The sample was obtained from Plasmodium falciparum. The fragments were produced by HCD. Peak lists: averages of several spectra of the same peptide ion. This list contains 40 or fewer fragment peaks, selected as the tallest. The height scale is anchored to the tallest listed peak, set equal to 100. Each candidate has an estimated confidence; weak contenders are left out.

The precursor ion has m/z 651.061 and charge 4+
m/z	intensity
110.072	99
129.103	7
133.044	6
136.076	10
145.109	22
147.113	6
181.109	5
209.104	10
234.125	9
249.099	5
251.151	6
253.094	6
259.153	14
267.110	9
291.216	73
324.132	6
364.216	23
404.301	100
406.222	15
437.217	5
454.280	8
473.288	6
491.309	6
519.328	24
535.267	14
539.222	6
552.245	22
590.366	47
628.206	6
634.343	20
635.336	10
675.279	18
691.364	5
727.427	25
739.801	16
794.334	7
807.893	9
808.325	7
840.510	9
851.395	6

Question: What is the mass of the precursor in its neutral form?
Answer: 2600.215 Da = 4 × (m/z − 1.00728).

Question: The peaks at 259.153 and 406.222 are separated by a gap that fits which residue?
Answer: The interval measures 147.069 and matches phenylalanine (F), residue mass 147.068.

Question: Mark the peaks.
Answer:
110.072,imm(H)
133.044,imm(C(cam))
145.109,tag ion
181.109,internal HA-CO
209.104,internal HA
249.099,internal EH-H2O
251.151,internal LH
253.094,internal HD
259.153,b1
267.110,internal EH
291.216,y1
324.132,internal HAD
364.216,y5++
404.301,y2
406.222,b2
437.217,internal LHAD
491.309,a3
519.328,y3
590.366,y4
727.427,y5
807.893,y12++
840.510,y6

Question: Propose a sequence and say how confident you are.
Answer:
1. [iTRAQ4plex]-NFLNGC[Carbamidomethyl]HDMDEHFLHADLK[iTRAQ4plex] - 99%

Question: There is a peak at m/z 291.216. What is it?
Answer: The annotation at m/z 291.216 is y1, which stands for the last residue (K), charge 1+.

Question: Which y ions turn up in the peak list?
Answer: y1, y2, y3, y4, y5, y6 and y12.

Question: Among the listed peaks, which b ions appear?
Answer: b1 and b2.